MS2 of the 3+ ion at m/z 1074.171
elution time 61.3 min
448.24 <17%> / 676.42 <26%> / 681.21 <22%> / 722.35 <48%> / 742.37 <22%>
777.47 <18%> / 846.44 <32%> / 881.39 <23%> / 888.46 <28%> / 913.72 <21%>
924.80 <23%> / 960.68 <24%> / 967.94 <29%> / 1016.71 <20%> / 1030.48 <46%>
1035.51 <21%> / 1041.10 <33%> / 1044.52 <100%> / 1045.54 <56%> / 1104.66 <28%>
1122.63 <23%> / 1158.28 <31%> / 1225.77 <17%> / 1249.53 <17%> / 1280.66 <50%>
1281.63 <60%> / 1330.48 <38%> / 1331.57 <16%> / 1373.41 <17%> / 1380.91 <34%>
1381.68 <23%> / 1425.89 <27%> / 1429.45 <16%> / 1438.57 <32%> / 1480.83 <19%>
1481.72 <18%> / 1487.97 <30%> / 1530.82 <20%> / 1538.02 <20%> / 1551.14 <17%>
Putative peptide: MNVDTDTQYAFSRPVVDHVMTNYSGMLK as its M+1 isotope [45%] / MNVDTDTQYAFSRPVVDHVMTN[+0.9840]YSGMLK [20%] / MNVDTDTQ[+0.9840]YAFSRPVVDHVMTNYSGMLK [15%]
Measured neutral mass: 3219.491 Da (M+1 peak)
Assigned peaks for the leading candidate: y4 = 448.24 | b6 = 676.42 | b7 = 777.47 | b8-NH3 = 888.46 | y17++ = 967.94 | y18++ = 1041.10 | y9 = 1044.52 | y9 isotope = 1045.54 | b10-NH3 = 1122.63 | y20++ = 1158.28 | y11 = 1280.66 | y23++ = 1330.48 | b12 = 1373.41 | y24++ = 1380.91 | y25-H2O++ = 1429.45 | y25++ = 1438.57 | b26++ = 1480.83 | y26++ = 1487.97

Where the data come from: Sample from Cutibacterium granulosum DSM 20700. Proteolytic enzyme: trypsin. Instrument and fragmentation method: Orbitrap Fusion Lumos, CID. MS2 resolution: low (0.5 m/z tolerance).